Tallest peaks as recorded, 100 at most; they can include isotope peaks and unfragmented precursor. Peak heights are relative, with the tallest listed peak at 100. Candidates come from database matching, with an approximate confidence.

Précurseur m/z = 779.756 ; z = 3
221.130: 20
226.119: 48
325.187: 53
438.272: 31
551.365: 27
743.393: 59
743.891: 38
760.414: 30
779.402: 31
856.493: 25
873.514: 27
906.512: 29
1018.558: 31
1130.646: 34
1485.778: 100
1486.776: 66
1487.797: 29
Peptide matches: {"DSVPQVLLPEEEKLIIEETR": "90%"}
Modified residues: none | Molecular formula: C103H173N25O36 | Protein: Rho guanine nucleotide exchange factor 6 (Arhgef6, Q8K4I3) | Taxon: Mus musculus | Order not shown by the fragments: D1-V3, P4-V6, P9-E11, E12-K13, I15-R20
Peak assignments:
ion	m/z
internal-PQ	226.119
internal-VPQ	325.187
internal-PQVL	438.272
y12++	743.393
y12++ iso1	743.891
y6	760.414
y14++	856.493
y7	873.514
y17++	1018.558
y9	1130.646
y12	1485.778
y12 iso1	1486.776

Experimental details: The sample was obtained from Mus musculus. The digestion used trypsin. The instrument in this experiment was Orbitrap Exploris 480; ions were fragmented by HCD.